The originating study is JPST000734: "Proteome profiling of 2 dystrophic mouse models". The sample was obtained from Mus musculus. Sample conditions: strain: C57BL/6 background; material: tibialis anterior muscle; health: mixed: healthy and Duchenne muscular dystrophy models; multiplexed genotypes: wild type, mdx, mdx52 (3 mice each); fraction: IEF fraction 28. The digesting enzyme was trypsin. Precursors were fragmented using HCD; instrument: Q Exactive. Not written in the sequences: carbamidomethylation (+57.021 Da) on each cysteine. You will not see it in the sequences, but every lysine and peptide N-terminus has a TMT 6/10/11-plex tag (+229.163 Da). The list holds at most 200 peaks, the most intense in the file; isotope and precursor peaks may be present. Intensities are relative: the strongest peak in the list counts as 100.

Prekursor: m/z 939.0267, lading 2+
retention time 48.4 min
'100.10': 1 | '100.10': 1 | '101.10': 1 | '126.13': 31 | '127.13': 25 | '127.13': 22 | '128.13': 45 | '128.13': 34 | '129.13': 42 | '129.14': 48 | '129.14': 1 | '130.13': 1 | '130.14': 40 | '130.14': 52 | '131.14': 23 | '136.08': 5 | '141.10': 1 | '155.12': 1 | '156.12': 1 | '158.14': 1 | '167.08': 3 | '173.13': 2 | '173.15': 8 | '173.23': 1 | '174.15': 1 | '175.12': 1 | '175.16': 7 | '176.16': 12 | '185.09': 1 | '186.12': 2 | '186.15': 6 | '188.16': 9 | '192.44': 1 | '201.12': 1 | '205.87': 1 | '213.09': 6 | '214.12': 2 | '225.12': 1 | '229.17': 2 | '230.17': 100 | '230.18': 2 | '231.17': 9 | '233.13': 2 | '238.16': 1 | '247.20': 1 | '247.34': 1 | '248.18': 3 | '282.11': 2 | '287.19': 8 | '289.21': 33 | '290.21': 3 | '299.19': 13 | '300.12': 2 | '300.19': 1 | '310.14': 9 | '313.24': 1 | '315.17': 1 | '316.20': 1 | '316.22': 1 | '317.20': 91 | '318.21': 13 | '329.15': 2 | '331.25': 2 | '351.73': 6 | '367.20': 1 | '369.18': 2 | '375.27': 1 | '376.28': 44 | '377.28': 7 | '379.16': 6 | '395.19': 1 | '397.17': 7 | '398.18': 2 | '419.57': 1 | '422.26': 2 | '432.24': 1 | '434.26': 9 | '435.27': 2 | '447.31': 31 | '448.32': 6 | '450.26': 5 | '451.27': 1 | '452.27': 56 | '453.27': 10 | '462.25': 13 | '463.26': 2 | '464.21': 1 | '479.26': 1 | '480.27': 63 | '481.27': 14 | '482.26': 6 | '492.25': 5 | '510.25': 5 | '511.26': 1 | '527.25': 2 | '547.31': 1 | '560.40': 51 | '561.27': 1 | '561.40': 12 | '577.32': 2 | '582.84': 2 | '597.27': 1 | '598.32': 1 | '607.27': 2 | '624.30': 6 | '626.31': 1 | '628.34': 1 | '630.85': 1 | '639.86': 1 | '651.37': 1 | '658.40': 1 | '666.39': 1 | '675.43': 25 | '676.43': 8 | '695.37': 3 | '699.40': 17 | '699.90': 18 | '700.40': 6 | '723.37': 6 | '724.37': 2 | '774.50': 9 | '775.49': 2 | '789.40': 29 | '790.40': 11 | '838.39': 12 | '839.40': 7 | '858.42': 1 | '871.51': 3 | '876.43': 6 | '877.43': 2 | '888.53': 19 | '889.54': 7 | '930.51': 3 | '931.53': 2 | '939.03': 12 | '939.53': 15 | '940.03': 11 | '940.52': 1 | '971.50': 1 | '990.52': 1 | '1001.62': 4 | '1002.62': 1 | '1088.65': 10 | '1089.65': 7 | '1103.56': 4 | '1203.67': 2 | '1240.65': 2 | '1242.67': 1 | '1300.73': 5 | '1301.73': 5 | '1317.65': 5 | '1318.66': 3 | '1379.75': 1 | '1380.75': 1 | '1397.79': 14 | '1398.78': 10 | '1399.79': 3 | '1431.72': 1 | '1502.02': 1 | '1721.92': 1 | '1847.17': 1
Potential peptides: {"SYPPDSINVDLAK": "99%"}
Monoisotopic mass: 1876.0348 Da; Mass error: +2.2 ppm; Bonds covered: 12 of 12; Taxon: Mus musculus; Order taken from the database: none
Labelled peaks: 376.28 y(1) | 447.31 y(2) | 560.40 y(3) | 675.43 y(4) | 774.50 y(5) | 888.53 y(6) | 1001.62 y(7) | 1088.65 y(8) | 1203.67 y(9) | 1300.73 y(10) | 1397.79 y(11) | 699.40 y(11)(2+) | 317.20 b(1) | 480.27 b(2) | 577.32 b(3) | 789.40 b(5) | 876.43 b(6) | 1103.56 b(8) | 1317.65 b(10) | 658.40 y(4)-NH3 | 871.51 y(6)-NH3 | 462.25 b(2)-H2O | 858.42 b(6)-H2O | 971.50 b(7)-H2O | 289.21 a(1) | 452.27 a(2) | 930.51 precursor-NH3(2+) | 939.03 precursor(2+) | 173.13 internal SI-CO | 185.09 internal PD-CO | 186.12 internal NV-CO | 201.12 internal SI | 213.09 internal PD | 214.12 internal NV | 282.11 internal PDS-H2O | 300.12 internal PDS | 310.14 internal PPD | 315.17 internal SIN | 329.15 internal NVD | 397.17 internal PPDS | 510.25 internal PPDSI | 527.25 internal PDSIN | 624.30 internal PPDSIN | 626.31 internal PDSINV | 136.08 Y immonium | 230.17 intact tag | 126.13 reporter ion | 127.13 reporter ion | 127.13 reporter ion | 128.13 reporter ion | 128.13 reporter ion | 129.13 reporter ion | 129.14 reporter ion | 129.14 reporter ion | 130.13 reporter ion | 130.14 reporter ion | 130.14 reporter ion | 131.14 reporter ion | 231.17 intact tag+i | 290.21 a(1)+i | 318.21 b(1)+i | 377.28 y(1)+i | 398.18 internal PPDS+i | 448.32 y(2)+i | 453.27 a(2)+i | 463.26 b(2)-H2O+i | 481.27 b(2)+i | 511.26 internal PPDSI+i | 561.40 y(3)+i | 676.43 y(4)+i | 699.90 y(11)(2+)+i | 700.40 y(11)(2+)+2i | 775.49 y(5)+i | 790.40 b(5)+i | 877.43 b(6)+i | 889.54 y(6)+i | 939.53 precursor(2+)+i | 940.03 precursor(2+)+2i | 940.52 precursor(2+)+3i | 1002.62 y(7)+i | 1089.65 y(8)+i | 1301.73 y(10)+i | 1318.66 b(10)+i | 1398.78 y(11)+i | 1399.79 y(11)+2i